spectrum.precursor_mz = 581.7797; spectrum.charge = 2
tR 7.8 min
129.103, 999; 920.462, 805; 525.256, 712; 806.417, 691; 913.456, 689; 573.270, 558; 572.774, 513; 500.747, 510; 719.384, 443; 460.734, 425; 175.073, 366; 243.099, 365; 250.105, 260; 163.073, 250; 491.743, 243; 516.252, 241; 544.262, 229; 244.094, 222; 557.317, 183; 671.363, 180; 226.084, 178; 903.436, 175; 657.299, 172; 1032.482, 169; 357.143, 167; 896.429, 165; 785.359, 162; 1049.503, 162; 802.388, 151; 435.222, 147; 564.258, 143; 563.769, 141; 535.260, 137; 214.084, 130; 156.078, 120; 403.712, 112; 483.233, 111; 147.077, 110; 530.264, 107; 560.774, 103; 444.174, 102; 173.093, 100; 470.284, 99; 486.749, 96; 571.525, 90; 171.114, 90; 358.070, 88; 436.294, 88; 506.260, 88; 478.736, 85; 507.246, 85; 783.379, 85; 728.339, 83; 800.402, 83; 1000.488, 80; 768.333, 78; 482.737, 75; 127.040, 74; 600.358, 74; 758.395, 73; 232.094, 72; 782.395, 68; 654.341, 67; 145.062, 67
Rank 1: (ac)-AENSGRAGKSSG (prob. 99%)
PTMs: acetylation on the N-terminus | Molecular formula: C44H75N17O20 | Calculated monoisotopic mass: 1161.5374 Da | Intensity explained: 72% | Backbone bonds with an ion: 10 of 11 | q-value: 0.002 | Protein match: Prefoldin subunit 2 (PFDN2, Q9UHV9) | Location: 2-13 | Precursor neutral mass: 1161.545 Da | Order not fixed by the main ion series: G5-R6
Ion assignments: {"y2": 163.073, "y3": 250.105, "y5": 435.222, "y6": 506.260, "y8": 719.384, "y9": 806.417, "y9++": 403.712, "y10": 920.462, "y10++": 460.734, "y11": 1049.503, "y11++": 525.256, "b2": 243.099, "b3": 357.143, "b4": 444.174, "b6": 657.299, "b7": 728.339, "b8": 785.359, "b9": 913.456, "b10": 1000.488, "b10++": 500.747, "b11++": 544.262, "y2-H2O": 145.062, "y3-H2O": 232.094, "y10-NH3": 903.436, "y11-NH3": 1032.482, "y11-H2O++": 516.252, "b8-NH3": 768.333, "b9-NH3": 896.429, "b10-H2O++": 491.743, "b11-H2O++": 535.260, "parent-H2O++": 572.774, "parent-NH3++": 573.270, "SS-CO internal": 147.077, "SS internal": 175.073, "EN-H2O internal": 226.084, "EN internal": 244.094}

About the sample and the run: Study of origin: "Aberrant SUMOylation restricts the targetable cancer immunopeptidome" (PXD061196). The biological source of the sample is Homo sapiens. Cells lysed in 1% CHAPS; HLA-A/B/C complexes immunopurified with W6/32 antibody, peptides eluted with 1% TFA, C18 desalted; nano-LC-MS/MS data-dependent acquisition on Orbitrap, unspecific Byonic search with netMHCpan binding assignment. Sample details: strain: Karpas-1106P; material: cells (cell line); health: primary mediastinal large B-cell lymphoma; extract: HLA class-I bound peptides (W6/32 immunopurification). The samples were not digested with a protease. Recorded with HCD fragmentation (instrument: Q Exactive).